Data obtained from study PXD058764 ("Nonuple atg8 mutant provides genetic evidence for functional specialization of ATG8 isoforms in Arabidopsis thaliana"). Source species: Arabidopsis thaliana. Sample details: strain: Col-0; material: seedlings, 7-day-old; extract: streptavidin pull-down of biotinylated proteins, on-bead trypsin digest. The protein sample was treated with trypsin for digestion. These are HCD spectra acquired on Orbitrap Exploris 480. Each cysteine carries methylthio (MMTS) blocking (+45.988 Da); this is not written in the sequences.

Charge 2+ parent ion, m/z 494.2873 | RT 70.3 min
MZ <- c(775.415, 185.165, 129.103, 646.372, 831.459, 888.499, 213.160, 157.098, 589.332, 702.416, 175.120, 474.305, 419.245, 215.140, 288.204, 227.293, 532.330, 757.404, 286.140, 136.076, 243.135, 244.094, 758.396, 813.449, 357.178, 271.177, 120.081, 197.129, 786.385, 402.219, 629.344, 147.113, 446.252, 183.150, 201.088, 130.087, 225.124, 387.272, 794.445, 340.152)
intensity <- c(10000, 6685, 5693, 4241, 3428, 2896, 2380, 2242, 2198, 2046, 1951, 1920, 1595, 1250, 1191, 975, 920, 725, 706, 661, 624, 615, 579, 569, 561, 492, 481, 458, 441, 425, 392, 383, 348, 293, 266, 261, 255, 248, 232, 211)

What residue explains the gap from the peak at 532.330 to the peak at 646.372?
The observed gap, 114.042, agrees with the residue mass of asparagine (N), 114.043.

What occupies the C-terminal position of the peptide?
Arginine (R)

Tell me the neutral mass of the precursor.
M = (m/z − 1.00728) × 2 = 986.560 Da.

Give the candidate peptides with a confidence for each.
* VLENIMLR, probability 0.99

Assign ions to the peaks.
y6 (775.415) | a2 (185.165) | y5 (646.372) | y7 (888.499) | b2 (213.160) | y1 (175.120) | y3 (419.245) | internal LE-CO (215.140) | y2 (288.204) | y4 (532.330) | y6-H2O (757.404) | internal LE (243.135) | internal EN (244.094) | y6-NH3 (758.396) | b7 (813.449) | internal LEN (357.178) | y2-NH3 (271.177) | y3-NH3 (402.219) | y5-NH3 (629.344) | internal LE-H2O (225.124)

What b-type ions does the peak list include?
b2 and b7.